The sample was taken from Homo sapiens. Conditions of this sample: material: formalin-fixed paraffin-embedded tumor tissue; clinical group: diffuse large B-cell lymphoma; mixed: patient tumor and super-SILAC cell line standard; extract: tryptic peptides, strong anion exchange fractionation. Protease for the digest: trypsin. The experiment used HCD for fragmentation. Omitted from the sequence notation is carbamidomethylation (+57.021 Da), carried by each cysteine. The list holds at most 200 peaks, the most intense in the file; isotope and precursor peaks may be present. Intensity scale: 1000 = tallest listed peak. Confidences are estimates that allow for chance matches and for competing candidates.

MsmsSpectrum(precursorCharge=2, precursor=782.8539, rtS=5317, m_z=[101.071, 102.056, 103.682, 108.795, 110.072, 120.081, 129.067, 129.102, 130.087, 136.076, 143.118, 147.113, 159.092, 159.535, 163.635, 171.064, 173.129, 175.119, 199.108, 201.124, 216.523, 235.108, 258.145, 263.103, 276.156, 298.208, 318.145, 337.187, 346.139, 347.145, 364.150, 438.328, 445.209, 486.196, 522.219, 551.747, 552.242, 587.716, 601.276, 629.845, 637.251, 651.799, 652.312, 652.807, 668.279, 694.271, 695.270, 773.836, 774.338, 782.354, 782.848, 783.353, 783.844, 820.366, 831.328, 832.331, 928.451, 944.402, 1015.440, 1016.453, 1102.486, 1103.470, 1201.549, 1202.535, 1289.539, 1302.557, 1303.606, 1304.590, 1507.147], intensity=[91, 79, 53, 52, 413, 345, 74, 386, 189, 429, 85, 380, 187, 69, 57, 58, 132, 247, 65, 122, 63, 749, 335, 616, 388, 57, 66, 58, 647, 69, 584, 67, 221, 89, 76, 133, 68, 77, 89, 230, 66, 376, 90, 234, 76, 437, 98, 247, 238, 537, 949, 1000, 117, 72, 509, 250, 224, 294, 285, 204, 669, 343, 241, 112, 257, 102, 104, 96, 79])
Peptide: DFTVSALHGDMDQ(+0.98)K
Match probability: 99%
Molecular formula: C66H101N17O25S
Theoretical neutral mass: 1563.6875 Da
Precursor error: +3.7 ppm
Taxon: Homo sapiens
Stretches of unproven order: D1-F2, M11-D12
Annotation: immonium H (110.07) | immonium F (120.08) | y1-H2O (129.10) | y1-NH3 (130.09) | y1 (147.11) | int(TV-CO) (173.13) | int(TV) (201.12) | a2 (235.11) | y2-H2O (258.15) | b2 (263.10) | y2 (276.16) | b3-H2O (346.14) | b3-H2O 13C (347.15) | b3 (364.15) | b4-H2O (445.21) | y4 (522.22) | y10²⁺ (551.75) | y11²⁺ (601.28) | y5 (637.25) | y12²⁺ (651.80) | y6 (694.27) | y6 13C (695.27) | precursor-H2O²⁺ (773.84) | precursor-H2O²⁺ 13C (774.34) | precursor²⁺ (782.85) | precursor²⁺ 13C (783.35) | y7 (831.33) | y7 13C (832.33) | b9 (928.45) | y8 (944.40) | y9 (1015.44) | y10 (1102.49) | y11 (1201.55) | b12 (1289.54)